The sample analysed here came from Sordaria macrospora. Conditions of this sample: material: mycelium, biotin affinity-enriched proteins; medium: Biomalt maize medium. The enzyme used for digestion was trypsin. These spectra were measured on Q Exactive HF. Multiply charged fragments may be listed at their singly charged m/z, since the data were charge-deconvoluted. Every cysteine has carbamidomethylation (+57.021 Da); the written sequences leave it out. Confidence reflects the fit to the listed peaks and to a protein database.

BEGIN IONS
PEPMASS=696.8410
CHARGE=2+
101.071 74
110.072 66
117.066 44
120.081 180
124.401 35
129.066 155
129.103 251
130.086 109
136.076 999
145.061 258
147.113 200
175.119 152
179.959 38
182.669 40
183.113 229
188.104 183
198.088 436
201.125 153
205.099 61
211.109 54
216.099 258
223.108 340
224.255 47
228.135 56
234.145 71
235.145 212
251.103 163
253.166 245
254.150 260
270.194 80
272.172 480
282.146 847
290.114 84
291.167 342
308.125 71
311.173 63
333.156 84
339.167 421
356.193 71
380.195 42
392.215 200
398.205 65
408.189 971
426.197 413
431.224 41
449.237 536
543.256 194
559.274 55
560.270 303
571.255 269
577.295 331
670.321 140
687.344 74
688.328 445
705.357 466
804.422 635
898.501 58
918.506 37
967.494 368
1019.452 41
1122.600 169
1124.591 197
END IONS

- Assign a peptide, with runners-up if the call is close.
  1. [-17.0265]-QVAGSYVQQGTGSK (almost certain)

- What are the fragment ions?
  101.071 = immonium Q | 117.066 = internal GS-CO | 129.066 = internal AG | 129.103 = y1-H2O | 130.086 = y1-NH3 | 136.076 = immonium Y | 145.061 = internal GS | 147.113 = y1 | 183.113 = a2 | 198.088 = internal AGS-H2O | 211.109 = b2 | 216.099 = internal AGS | 223.108 = internal SY-CO | 228.135 = internal VQ | 234.145 = y2 | 251.103 = internal SY | 254.150 = a3 | 282.146 = b3 | 290.114 = internal GSY-H2O | 291.167 = y3 | 308.125 = internal GSY | 311.173 = a4 | 339.167 = b4 | 356.193 = internal VQQ | 392.215 = y4 | 398.205 = a5 | 408.189 = b5-H2O | 426.197 = b5 | 431.224 = y5-H2O | 449.237 = y5 | 560.270 = y6-NH3 | 571.255 = b6-H2O | 577.295 = y6 | 670.321 = b7-H2O | 687.344 = y7-H2O | 688.328 = b7 | 705.357 = y7 | 804.422 = y8 | 967.494 = y9